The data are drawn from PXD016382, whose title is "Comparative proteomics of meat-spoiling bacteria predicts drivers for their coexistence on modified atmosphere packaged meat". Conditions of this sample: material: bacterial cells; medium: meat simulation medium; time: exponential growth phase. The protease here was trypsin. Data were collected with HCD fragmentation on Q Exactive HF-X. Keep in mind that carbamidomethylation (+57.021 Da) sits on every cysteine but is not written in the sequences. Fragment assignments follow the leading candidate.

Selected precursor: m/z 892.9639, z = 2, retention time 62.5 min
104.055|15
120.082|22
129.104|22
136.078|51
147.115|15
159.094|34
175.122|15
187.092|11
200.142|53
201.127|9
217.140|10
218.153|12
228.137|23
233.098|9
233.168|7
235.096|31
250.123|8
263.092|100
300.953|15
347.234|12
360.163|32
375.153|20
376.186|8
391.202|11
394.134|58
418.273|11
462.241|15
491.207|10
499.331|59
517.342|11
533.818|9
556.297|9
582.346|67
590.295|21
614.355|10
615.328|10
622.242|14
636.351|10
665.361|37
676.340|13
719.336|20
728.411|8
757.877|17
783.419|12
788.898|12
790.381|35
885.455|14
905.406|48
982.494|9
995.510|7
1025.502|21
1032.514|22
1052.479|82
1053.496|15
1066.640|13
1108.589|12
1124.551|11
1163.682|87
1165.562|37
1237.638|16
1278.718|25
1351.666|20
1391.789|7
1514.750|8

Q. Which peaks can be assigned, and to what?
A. 147.115 [y1 +K], 218.153 [y2 +A], 499.331 [y5 +PAI], 614.355 [y6 +D], 533.818 [y10++], 1163.682 [y11 +P], 582.346 [y11++], 1278.718 [y12 +D], 1391.789 [y13 +I], 263.092 [b2 +MM], 394.134 [b3 +M], 622.242 [b5 +ID], 129.104 [y1-H2O], 200.142 [y2-H2O], 201.127 [y2-NH3], 235.096 [a2], 360.163 [internal MID], 491.207 [internal MMID], 665.361 [internal PPEILD], 104.055 [immonium M]

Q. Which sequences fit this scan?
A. MMMIDPPEILDPAIAK (99%)
Further peaks fit a co-eluting peptide: NIATVHFPDIENYLFDAEQATDR, 3+, precursor 893.77. Ions: 175.122 [y1], 228.137 [b2], 391.202 [y3], 462.241 [y4], 590.295 [y5], 636.351 [b6], 790.381 [y7], 905.406 [y8], 995.510 [b9], 1052.479 [y9], 1108.589 [b10], 1165.562 [y10], 1237.638 [b11], 1514.750 [b13]